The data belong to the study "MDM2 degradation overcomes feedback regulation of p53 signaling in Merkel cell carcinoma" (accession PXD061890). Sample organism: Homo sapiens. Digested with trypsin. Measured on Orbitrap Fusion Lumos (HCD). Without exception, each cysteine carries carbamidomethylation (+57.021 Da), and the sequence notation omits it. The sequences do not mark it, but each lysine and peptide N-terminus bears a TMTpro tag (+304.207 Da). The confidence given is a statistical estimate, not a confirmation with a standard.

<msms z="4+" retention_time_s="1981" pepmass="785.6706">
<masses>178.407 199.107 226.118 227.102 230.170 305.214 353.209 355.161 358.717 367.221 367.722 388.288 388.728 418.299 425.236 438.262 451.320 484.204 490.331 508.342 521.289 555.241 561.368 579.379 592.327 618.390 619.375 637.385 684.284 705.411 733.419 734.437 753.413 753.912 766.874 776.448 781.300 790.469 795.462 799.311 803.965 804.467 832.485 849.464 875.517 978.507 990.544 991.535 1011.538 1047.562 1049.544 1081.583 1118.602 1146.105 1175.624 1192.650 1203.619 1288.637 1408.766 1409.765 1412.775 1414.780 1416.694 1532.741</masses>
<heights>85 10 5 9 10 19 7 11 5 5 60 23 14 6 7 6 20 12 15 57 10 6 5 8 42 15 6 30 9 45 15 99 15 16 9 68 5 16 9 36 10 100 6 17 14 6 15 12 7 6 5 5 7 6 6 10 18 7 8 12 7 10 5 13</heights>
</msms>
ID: SEALAVDGAGKPGAEEAQ(+0.98)DPEGK 99%
PTMs: deamidation on Q18 | Chemical formula: C116[13C]21H222N28[15N]6O48 | Mass error: +1.0 ppm | Intensity explained: 69% | Backbone bonds with an ion: 17 of 22 | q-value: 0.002 | Protein: Chromogranin-A (CHGA, P10645) | Residues: 272-294 | Measured neutral mass: 3138.653 Da
Explained peaks: 199.107 int(PE-CO) | 226.118 int(PGA) | 227.102 int(PE) | 305.214 intact tag | 355.161 int(PGAE) | 358.717 y(4)-H2O++ | 367.722 y(4)++ | 425.236 y(5)++ | 451.320 y(1) | 484.204 int(PGAEE) | 490.331 y(2)-H2O | 508.342 y(2) | 521.289 b(2) | 555.241 int(PGAEEA) | 561.368 int(AGK) | 592.327 b(3) | 618.390 int(GAGK) | 619.375 y(3)-H2O | 637.385 y(3) | 705.411 b(4) | 734.437 y(4) | 766.874 y(12)++ | 776.448 b(5) | 795.462 b(11)-H2O++ | 804.467 b(11)++ | 849.464 y(5) | 875.517 b(6) | 978.507 y(6) | 990.544 b(7) | 1011.538 y(14)++ | 1047.562 b(8) | 1049.544 y(7) | 1081.583 b(17)++ | 1118.602 b(9) | 1146.105 b(18)++ | 1175.624 b(10) | 1203.619 b(19)++ | 1532.741 y(12)